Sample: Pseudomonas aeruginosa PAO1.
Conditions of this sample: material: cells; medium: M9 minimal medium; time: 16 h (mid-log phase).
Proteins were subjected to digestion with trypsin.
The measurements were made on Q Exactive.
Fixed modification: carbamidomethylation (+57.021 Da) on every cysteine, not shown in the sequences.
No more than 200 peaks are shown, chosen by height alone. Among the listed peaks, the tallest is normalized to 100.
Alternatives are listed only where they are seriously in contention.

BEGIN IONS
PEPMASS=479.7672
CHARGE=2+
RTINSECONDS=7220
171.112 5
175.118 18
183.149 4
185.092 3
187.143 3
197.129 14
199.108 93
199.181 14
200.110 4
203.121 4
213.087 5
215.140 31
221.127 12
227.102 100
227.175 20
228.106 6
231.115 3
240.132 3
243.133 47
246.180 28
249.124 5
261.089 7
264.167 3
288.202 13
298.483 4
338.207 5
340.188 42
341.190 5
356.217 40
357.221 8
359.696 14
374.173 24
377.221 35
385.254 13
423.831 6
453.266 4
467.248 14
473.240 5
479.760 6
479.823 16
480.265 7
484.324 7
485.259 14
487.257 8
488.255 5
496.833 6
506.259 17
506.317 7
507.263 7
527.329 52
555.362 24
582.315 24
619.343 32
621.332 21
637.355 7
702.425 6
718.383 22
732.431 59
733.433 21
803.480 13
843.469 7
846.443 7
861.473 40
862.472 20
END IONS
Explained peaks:
- y(2) +VK, 246.18
- y(3) +M, 377.22
- y(4) +E, 506.26
- y(5) +L, 619.34
- y(6) +L, 732.43
- y(7) +E, 861.47
- b(2) +PE, 227.10
- b(3) +L, 340.19
- b(4) +L, 453.27
- b(5) +E, 582.32
- y(4)-H2O, 488.26
- y(7)-H2O, 843.47
- a(2), 199.11
- internal LL-CO, 199.18
- internal MV-CO, 203.12
- internal EL-CO, 215.14
- internal LL, 227.18
- internal MV, 231.12
- internal EL, 243.13
- internal EM, 261.09
- internal ELL-H2O, 338.21
- internal ELL, 356.22
- internal LEM, 374.17
- internal LEMV, 473.24
- internal ELLE, 485.26
- internal LLEM, 487.26
- a(2) iso1, 200.11
- b(2) iso1, 228.11
- b(3) iso1, 341.19
- internal ELL iso1, 357.22
- y(4) iso1, 507.26
- y(6) iso1, 733.43
- y(7) iso1, 862.47
Suggested sequence: PELLEMVK
How sure: 99%
Modifications: none
Chemical formula: C43H75N9O13S
Matched intensity: 70%
Cleavages seen: 6 of 7
Observed mass: 957.520 Da